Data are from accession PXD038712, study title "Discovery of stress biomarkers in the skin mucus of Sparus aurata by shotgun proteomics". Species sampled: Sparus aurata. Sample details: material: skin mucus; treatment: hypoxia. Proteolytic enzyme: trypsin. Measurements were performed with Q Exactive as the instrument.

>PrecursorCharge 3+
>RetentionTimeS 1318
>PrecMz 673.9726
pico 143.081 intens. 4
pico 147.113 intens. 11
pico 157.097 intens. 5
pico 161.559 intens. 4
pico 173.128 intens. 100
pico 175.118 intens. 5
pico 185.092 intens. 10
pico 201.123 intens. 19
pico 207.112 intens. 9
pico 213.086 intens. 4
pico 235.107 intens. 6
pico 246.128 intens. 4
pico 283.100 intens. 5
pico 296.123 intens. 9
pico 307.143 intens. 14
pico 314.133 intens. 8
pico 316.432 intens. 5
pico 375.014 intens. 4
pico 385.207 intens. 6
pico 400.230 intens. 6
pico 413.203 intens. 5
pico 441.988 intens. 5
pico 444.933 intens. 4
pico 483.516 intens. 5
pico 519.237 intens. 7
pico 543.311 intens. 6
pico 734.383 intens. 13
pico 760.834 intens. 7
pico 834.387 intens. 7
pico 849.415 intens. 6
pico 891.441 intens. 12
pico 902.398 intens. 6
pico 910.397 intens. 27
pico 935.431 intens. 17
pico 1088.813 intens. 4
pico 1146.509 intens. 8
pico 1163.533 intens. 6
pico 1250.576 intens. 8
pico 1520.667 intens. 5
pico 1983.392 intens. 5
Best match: TVNGQTC[Carbamidomethyl]IC[Carbamidomethyl]HN[Deamidated]GKLEC[Carbamidomethyl]K (good, 90%)
Calculated mass: 2018.8972 Da
Error: -0.6 ppm
Bond coverage: 7 of 16
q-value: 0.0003
Source protein: VWFD domain-containing protein (A0A671WTC0)
Protein's organism: Sparus aurata
Annotation:
mz,ion
147.11,y1
173.13,a2
201.12,b2
307.14,y2
734.38,y6
760.83,y12²⁺
849.42,y7
910.40,y15²⁺
1146.51,y9
1520.67,y12